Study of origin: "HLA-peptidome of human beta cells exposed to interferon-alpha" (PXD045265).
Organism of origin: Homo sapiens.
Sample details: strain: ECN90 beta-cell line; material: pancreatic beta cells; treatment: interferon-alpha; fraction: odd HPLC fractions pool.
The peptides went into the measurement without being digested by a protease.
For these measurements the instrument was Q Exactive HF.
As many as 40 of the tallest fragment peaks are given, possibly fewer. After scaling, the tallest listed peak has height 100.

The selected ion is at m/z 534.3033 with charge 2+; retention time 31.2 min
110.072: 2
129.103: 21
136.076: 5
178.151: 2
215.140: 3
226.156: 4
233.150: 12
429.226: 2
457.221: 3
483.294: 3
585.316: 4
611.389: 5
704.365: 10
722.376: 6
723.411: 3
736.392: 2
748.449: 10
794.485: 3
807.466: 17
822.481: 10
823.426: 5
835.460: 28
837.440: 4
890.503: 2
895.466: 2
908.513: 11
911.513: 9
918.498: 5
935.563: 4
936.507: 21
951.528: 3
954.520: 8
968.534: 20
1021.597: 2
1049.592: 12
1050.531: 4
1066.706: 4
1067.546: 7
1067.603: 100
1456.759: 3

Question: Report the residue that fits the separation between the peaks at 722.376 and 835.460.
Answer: Gap 113.084: leucine or isoleucine (L/I), residue mass 113.084.

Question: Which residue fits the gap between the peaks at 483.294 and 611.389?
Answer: The distance between the peaks is 128.095, which fits the residue mass of lysine (K), 128.095.

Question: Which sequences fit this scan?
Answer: VGYHKHITL
Posterior probability: 0.99
Lower-ranked matches: none close

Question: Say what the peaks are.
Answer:
110.072 → H immonium
129.103 → a2
136.076 → Y immonium
215.140 → y2-H2O
233.150 → y2
429.226 → a4
457.221 → b4
483.294 → y4
585.316 → b5
611.389 → y5
704.365 → b6-H2O
722.376 → b6
748.449 → y6
807.466 → a7
835.460 → b7
908.513 → a8
911.513 → y7
918.498 → b8-H2O
936.507 → b8
968.534 → y8
1067.603 → precursor

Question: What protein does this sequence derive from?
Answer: BOS complex subunit NOMO1 (NOMO1, Q15155), residues 1135 to 1143 (shared; other genes: 2).

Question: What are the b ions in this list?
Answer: b4, b5, b6, b7 and b8.

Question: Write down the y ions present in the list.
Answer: y2, y4, y5, y6, y7 and y8.

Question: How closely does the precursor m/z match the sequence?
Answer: Compared with the calculated m/z (534.3035), the error amounts to -0.3 ppm.